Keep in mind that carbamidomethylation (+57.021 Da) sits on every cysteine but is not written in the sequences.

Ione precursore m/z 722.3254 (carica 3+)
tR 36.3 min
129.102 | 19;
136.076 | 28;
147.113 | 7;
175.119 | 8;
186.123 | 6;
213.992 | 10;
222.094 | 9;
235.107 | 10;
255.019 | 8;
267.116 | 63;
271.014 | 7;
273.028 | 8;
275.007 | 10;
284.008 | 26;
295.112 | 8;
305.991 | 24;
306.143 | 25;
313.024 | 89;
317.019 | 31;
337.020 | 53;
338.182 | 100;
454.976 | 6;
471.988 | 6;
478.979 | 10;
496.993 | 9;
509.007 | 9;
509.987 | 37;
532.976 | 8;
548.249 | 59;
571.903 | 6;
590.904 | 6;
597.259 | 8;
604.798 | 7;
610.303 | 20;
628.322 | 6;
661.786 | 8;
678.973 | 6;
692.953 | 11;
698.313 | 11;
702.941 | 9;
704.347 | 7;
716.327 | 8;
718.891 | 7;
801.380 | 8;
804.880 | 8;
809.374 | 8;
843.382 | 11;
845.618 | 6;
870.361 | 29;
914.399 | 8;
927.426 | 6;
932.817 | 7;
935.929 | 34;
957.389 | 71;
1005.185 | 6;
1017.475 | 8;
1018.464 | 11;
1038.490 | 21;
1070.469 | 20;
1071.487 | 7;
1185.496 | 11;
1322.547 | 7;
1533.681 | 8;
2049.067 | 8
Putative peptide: MYGKSLYHDISGDTSGDYR - 0.99
Formula: C93H137N25O33S | Calculated mass: 2163.9531 Da | Mass error: +0.6 ppm | Share of listed intensity explained: 47% | Backbone bonds with an ion: 12 of 18 | Neutral mass: 2163.954 Da | Residues whose order the peaks leave open: G3-K4, S5-Y7, G12-D13, S15-D17
Annotation: y2 338.182, y9 957.389, a2 267.116, b9^2+ 548.249, y17^2+ 935.929, y8 870.361, imm. Y 136.076, y10 1070.469, y15^2+ 843.382, y11 1185.496, y6 698.313, b2 295.112, y18^2+ 1017.475, b17^2+ 914.399, y5 597.259, y12^2+ 661.786, y1 175.119, precursor-H2O^3+ 716.327, y12 1322.547, b10^2+ 604.798, int. GK 186.123, y17-NH3^2+ 927.426

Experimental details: The sample was obtained from Homo sapiens. Cleaved with trypsin. Fragmentation | HCD.